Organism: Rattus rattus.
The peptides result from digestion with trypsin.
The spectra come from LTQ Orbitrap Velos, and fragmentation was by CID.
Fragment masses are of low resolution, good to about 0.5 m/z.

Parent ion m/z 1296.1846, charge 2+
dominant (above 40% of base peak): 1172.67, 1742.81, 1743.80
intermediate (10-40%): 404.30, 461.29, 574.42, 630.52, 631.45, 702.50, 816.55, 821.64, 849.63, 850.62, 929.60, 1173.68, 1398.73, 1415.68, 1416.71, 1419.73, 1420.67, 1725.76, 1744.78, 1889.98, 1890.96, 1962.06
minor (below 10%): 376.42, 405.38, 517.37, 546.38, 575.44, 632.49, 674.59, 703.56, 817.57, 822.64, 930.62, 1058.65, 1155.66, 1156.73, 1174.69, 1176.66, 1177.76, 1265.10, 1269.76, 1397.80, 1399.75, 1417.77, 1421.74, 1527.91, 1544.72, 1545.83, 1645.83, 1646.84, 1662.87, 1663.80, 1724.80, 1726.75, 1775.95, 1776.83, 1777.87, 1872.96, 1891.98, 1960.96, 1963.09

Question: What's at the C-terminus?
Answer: R, that is, arginine.

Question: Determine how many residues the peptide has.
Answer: 21 residues.

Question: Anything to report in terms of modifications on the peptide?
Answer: Yep: an iTRAQ 8-plex tag on the N-terminus.

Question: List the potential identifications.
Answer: [iTRAQ8plex]-VGIGAFPTEQDNEIGELLQTR
Reliability: secure

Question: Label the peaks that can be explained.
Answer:
a1: 376.42
y3 or b1: 404.30
b2: 461.29
y4: 517.37
a3: 546.38
b3: 574.42
b3 M+1: 575.44
y5: 630.52
b4: 631.45
b4 M+1: 632.49
a5: 674.59
b5: 702.50
b5 M+1: 703.56
y7: 816.55
y7 M+1: 817.57
a6: 821.64
b6: 849.63
b6 M+1: 850.62
y8: 929.60
y8 M+1: 930.62
y9: 1058.65
y10-NH3: 1155.66
y10-NH3 M+1: 1156.73
y10: 1172.67
y10 M+1: 1173.68
b9: 1176.66
b9 M+1: 1177.76
y11-H2O: 1269.76
y12-H2O: 1397.80
y12-NH3: 1398.73
y12-NH3 M+1: 1399.75
y12: 1415.68
y12 M+1: 1416.71
b11: 1419.73
b11 M+1: 1420.67
y13-NH3: 1527.91
y13: 1544.72
b13: 1662.87
b13 M+1: 1663.80
y15-H2O: 1724.80
y15: 1742.81
y15 M+1: 1743.80
b14: 1775.95
b14 M+1: 1776.83
y16-NH3: 1872.96
y16: 1889.98
y16 M+1: 1890.96
y17: 1960.96
b16: 1962.06
b16 M+1: 1963.09